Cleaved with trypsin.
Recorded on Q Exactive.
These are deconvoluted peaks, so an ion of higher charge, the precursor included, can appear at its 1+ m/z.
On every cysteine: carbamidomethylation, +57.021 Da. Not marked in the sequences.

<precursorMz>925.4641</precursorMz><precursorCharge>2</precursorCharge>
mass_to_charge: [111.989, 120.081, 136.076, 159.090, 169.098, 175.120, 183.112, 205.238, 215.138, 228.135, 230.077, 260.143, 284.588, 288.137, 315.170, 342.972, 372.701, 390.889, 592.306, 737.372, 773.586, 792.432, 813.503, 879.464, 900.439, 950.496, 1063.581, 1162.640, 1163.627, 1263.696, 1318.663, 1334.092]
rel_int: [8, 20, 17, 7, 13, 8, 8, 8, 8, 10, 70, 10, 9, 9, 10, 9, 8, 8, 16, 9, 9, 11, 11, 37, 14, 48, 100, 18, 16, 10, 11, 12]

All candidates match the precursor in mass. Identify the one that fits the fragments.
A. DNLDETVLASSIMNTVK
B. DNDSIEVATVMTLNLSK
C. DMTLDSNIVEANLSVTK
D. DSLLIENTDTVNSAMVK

Candidate A, DNLDETVLASSIMNTVK. Count of matched b and y ions: 9 for A, 1 for B, 0 for C and 0 for D.

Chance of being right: 99%
Assigned peaks: internal-NL 228.135, b2 230.077, a3 315.170, y5 592.306, y7 792.432, y8 879.464, b8 900.439, y9 950.496, y10 1063.581, y11 1162.640, y12 1263.696